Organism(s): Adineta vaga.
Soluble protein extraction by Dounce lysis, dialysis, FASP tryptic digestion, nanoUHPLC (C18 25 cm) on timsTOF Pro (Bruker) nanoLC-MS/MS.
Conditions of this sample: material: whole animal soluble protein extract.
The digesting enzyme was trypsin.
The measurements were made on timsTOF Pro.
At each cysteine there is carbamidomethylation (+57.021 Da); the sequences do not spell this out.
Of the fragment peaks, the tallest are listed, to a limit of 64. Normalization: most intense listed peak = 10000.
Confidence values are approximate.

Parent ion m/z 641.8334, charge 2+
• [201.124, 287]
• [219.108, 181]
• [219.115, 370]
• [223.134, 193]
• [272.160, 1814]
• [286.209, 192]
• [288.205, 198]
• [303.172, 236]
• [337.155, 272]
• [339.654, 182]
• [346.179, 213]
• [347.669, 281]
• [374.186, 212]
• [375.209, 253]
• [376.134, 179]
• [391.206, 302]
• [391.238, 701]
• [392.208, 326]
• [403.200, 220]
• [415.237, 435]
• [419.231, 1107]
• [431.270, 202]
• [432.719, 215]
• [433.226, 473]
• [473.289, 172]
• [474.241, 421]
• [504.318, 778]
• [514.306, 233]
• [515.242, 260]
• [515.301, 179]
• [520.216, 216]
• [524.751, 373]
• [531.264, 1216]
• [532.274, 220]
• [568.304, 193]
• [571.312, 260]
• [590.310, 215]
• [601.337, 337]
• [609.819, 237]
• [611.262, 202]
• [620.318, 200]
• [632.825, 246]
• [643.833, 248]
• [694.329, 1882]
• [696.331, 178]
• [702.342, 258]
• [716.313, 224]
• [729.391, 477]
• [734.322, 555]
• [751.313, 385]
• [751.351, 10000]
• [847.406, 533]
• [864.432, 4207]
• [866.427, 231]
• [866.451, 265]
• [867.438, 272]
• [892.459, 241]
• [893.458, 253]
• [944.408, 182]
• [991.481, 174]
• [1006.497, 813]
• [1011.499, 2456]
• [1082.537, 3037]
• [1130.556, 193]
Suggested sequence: TVAFIGYGNQGR
Est. probability: 99%
Modifications: none | Molecular formula: C57H87N17O17 | Explained intensity: 69% | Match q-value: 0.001 | Measured neutral mass: 1281.652 Da | Residues whose order the peaks leave open: T1-V2, N9-R12
Explained peaks:
201.124,b2
219.115,int. AF
272.160,b3
347.669,y6(2+)
419.231,b4
432.719,y8(2+)
474.241,y4
514.306,b5-18
531.264,y5
632.825,p-18(2+)
694.329,y6
734.322,y7-17
751.351,y7
847.406,y8-17
864.432,y8
1011.499,y9
1082.537,y10